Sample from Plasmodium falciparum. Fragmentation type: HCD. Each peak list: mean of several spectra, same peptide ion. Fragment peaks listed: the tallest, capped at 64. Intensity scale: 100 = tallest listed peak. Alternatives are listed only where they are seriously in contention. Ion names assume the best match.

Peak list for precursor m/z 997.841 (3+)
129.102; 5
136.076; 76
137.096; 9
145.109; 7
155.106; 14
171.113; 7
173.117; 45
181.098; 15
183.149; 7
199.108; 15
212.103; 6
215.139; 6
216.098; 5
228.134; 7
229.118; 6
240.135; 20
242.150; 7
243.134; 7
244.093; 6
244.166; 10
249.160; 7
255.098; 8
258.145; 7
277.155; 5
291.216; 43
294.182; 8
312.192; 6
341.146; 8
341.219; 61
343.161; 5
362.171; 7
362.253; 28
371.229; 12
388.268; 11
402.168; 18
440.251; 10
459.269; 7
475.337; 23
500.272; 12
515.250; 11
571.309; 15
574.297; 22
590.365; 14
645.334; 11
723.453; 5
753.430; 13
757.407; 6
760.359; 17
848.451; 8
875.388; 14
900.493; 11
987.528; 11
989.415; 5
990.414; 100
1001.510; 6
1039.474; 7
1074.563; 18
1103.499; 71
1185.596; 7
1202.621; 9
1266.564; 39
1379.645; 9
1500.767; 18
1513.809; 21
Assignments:
| m/z | ion |
|---|---|
| 291.22 | y1 +K[+144.1021] |
| 362.25 | y2 +A |
| 475.34 | y3 +I |
| 590.37 | y4 +D |
| 753.43 | y5 +Y |
| 900.49 | y6 +F |
| 987.53 | y7 +S |
| 1074.56 | y8 +S |
| 1202.62 | y9 +Q |
| 1513.81 | y12 +PTI |
| 757.41 | y12(2+) |
| 459.27 | b3 +[+144.1021]-SIN |
| 574.30 | b4 +D |
| 645.33 | b5 +A |
| 760.36 | b6 +D |
| 875.39 | b7 +D |
| 990.41 | b8 +D |
| 1103.50 | b9 +I |
| 1266.56 | b10 +Y |
| 1379.65 | b11 +I |
| 173.12 | y2-NH3(2+) |
| 1185.60 | y9-NH3 |
| 171.11 | PT-CO internal |
| 181.10 | PT-H2O internal |
| 199.11 | PT internal |
| 215.14 | TI internal |
| 216.10 | QS internal |
| 228.13 | IN internal |
| 229.12 | DI internal |
| 242.15 | IQ internal |
| 249.16 | IY-CO internal |
| 277.16 | IY internal |
| 294.18 | PTI-H2O internal |
| 312.19 | PTI internal |
| 343.16 | IND internal |
| 440.25 | PTIQ internal |
| 136.08 | imm. Y |
| 145.11 | whole tag |
Best hit: [+144.1021]-SINDADDDIYIVPTIQSSFYDIAK[+144.1021]
Confidence: 99%
PTMs: an iTRAQ 4-plex tag on the N-terminus and an iTRAQ 4-plex tag on K24; Chemical formula: C129[13C]6H207N29[15N]2O45; Matched intensity: 71%; Cleavages seen: 19 of 23; Residues whose order the peaks leave open: S1-N3, P13-I15